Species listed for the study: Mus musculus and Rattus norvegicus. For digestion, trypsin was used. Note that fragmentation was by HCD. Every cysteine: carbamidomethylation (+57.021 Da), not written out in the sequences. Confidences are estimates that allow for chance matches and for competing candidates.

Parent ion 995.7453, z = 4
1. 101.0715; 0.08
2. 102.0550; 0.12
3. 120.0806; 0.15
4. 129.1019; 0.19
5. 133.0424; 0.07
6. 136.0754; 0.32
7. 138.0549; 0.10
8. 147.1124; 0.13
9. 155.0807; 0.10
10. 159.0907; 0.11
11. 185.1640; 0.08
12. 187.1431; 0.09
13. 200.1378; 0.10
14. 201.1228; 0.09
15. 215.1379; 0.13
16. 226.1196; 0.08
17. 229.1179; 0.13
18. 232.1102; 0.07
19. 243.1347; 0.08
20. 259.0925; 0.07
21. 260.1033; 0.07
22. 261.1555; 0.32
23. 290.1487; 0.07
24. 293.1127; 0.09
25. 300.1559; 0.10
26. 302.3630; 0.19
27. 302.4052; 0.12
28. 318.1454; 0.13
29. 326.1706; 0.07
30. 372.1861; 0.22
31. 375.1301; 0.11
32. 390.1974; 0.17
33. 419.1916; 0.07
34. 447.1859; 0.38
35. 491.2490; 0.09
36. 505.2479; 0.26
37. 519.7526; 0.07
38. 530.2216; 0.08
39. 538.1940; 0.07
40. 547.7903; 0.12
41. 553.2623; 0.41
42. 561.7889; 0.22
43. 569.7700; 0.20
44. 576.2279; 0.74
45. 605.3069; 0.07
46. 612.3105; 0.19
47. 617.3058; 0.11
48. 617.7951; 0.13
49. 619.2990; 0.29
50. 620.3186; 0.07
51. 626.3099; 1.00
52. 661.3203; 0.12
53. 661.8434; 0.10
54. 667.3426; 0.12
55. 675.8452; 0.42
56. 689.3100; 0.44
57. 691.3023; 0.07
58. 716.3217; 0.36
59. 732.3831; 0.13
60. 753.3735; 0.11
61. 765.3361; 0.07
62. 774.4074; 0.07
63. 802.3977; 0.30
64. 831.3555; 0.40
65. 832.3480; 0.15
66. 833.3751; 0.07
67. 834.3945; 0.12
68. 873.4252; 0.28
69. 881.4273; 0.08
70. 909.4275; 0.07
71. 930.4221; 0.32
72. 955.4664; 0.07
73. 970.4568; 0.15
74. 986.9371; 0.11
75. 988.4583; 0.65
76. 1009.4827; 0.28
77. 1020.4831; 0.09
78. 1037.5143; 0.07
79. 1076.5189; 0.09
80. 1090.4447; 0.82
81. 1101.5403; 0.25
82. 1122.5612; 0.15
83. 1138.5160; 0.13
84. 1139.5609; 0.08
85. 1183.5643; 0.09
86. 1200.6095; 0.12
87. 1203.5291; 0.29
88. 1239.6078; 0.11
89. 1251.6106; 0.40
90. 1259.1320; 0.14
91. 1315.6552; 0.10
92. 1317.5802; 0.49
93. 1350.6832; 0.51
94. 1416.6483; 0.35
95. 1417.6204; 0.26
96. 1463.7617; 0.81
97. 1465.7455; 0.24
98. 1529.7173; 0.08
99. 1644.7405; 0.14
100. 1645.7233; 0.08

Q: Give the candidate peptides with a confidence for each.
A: ITQCLHQQLEVIPGYEELLADIVNICVDYYENK
Estimated probability: 99%

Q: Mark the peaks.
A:
  147.1124 y1 +K
  261.1555 y2 +N
  390.1974 y3 +E
  553.2623 y4 +Y
  716.3217 y5 +Y
  831.3555 y6 +D
  930.4221 y7 +V
  1090.4447 y8 +C
  1203.5291 y9 +I
  1317.5802 y10 +N
  1416.6483 y11 +V
  1529.7173 y12 +I
  1644.7405 y13 +D
  1315.6552 y22²⁺
  215.1379 b2 +IT
  753.3735 b6
  881.4273 b7 +Q
  1009.4827 b8 +Q
  505.2479 b8²⁺
  1122.5612 b9 +L
  561.7889 b9²⁺
  1251.6106 b10 +E
  626.3099 b10²⁺
  1350.6832 b11 +V
  675.8452 b11²⁺
  1463.7617 b12 +I
  732.3831 b12²⁺
  955.4664 b16²⁺
  1076.5189 b18²⁺ +EL
  129.1019 y1-H2O
  372.1861 y3-H2O
  326.1706 b3-NH3
  617.3058 b10-H2O²⁺
  617.7951 b10-NH3²⁺
  667.3426 b11-NH3²⁺
  187.1431 a2
  155.0807 PG internal
  201.1228 EV-CO internal
  229.1179 EV internal
  232.1102 CV-CO internal
  243.1347 LE internal
  259.0925 EE internal
  260.1033 CV internal
  293.1127 YE internal
  300.1559 LAD internal
  318.1454 PGY internal
  375.1301 CVD internal
  447.1859 PGYE internal
  538.1940 CVDY internal
  576.2279 PGYEE internal
  689.3100 PGYEEL internal
  101.0715 imm. Q
  102.0550 imm. E
  133.0424 imm. C(cam)
  136.0754 imm. Y
  832.3480 y6 M+1
  1645.7233 y13 M+1